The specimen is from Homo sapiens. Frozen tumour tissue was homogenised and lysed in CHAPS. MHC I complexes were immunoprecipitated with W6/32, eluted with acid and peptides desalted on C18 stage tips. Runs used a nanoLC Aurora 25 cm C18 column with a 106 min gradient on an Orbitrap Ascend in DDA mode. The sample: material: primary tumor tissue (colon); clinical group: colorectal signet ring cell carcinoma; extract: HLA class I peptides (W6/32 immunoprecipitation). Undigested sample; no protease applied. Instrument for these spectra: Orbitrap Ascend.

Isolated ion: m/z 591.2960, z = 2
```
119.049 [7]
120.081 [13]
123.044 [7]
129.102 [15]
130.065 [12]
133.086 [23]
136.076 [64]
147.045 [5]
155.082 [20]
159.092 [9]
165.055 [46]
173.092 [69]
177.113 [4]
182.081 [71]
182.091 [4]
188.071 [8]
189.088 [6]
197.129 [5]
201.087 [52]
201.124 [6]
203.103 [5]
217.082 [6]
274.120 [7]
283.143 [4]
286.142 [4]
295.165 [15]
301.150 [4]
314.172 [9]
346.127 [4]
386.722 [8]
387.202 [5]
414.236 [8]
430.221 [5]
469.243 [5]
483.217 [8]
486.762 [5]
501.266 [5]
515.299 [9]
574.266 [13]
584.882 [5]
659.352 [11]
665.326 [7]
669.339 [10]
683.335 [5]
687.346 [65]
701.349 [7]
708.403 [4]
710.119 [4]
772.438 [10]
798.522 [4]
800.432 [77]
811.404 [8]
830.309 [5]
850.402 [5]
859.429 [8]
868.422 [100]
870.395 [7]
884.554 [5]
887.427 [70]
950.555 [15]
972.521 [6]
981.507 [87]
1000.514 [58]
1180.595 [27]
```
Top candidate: AEIGDKSWLY (99%)
Modifications: none | Formula: C55H80N12O17 | Mass error: +0.9 ppm | Matched intensity: 58% | Backbone bonds with an ion: 6 of 9 | Organism: Homo sapiens
What each peak is:
136.076 immonium Y
159.092 immonium W
173.092 a2
182.081 y1
201.087 b2
274.120 internal SW
286.142 internal IGD
295.165 y2
301.150 internal GDK
314.172 b3
387.202 internal SWL
414.236 internal IGDK
515.299 internal KSWL
683.335 b7-H2O
701.349 b7
811.404 y6
859.429 a8
868.422 y7
870.395 b8-NH3
887.427 b8
972.521 a9
981.507 y8
1000.514 b9